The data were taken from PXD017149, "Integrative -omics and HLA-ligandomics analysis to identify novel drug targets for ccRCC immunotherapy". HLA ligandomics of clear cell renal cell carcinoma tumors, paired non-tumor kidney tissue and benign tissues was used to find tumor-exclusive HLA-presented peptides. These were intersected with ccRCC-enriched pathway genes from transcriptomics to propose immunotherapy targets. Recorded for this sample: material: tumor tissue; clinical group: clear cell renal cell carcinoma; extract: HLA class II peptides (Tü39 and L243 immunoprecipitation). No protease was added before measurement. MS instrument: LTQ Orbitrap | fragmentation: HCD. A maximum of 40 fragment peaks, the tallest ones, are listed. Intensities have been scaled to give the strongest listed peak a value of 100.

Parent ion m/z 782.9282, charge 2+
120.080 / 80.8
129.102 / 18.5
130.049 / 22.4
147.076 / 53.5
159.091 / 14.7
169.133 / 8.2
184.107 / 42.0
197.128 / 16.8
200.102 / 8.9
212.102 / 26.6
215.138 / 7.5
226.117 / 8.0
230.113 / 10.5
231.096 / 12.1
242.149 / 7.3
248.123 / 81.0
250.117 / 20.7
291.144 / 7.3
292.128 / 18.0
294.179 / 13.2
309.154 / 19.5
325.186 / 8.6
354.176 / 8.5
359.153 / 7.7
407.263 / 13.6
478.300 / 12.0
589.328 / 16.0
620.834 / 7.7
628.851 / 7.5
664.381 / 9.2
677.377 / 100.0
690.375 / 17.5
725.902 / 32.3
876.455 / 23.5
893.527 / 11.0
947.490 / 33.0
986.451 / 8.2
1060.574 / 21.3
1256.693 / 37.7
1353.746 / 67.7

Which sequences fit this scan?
{"NPPPVIAWTKGGSQL": "confident, 99%"}

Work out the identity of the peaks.
159.091 imm(W); 169.133 PV-CO internal; 184.107 a2; 197.128 PV internal; 212.102 b2; 242.149 y2-H2O; 291.144 b3-H2O; 292.128 b3-NH3; 294.179 PPV internal; 309.154 b3; 407.263 PPVI internal; 478.300 PPVIA internal; 589.328 y6; 628.851 y12++; 664.381 PPVIAW internal; 677.377 y13++; 690.375 y7; 725.902 y14++; 876.455 y8; 947.490 y9; 1060.574 y10; 1256.693 y12; 1353.746 y13

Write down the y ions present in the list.
y6, y7, y8, y9, y10, y12, y13 and y14.

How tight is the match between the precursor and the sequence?
Since the calculated m/z is 782.9277, the error works out to +0.6 ppm.

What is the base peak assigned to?
It is y13++ at m/z 677.377: the last 13 residues (PPVIAWTKGGSQL), charge 2+.